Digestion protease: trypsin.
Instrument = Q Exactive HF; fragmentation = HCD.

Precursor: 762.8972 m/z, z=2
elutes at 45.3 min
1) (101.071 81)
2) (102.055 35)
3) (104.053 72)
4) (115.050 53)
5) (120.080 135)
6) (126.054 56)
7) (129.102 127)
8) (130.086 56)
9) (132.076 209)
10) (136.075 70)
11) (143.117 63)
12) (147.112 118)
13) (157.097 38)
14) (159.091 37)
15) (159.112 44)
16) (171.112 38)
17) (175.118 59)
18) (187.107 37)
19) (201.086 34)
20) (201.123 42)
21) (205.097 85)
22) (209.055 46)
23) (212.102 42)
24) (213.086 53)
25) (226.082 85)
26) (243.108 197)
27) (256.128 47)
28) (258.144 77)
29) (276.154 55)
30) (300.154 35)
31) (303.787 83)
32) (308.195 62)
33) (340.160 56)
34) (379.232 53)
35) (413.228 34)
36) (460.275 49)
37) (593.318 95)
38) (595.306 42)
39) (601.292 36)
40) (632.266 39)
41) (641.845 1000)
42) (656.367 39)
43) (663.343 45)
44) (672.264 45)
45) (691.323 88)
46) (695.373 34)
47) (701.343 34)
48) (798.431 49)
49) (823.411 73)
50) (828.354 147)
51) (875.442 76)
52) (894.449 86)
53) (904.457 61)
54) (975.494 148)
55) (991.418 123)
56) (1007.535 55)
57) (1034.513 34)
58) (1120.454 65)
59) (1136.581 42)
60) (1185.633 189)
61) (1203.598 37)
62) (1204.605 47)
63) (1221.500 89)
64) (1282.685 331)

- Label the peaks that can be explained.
  147.112 y1
276.154 y2
460.275 y4
904.457 y8
975.494 y9
1185.633 y11
593.318 y11^2
1282.685 y12
641.845 y12^2
243.108 b2
340.160 b3
129.102 y1-H2O
130.086 y1-NH3
258.144 y2-H2O
226.082 b2-NH3
201.086 int. EA
300.154 int. VEA
308.195 int. PPI
379.232 int. PPIA
595.306 int. PPIATD
101.071 Q immonium
102.055 E immonium

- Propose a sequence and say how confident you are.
  NQPPIATDVEAIEK
Confidence: very strong, 99%

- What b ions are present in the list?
  b2 and b3.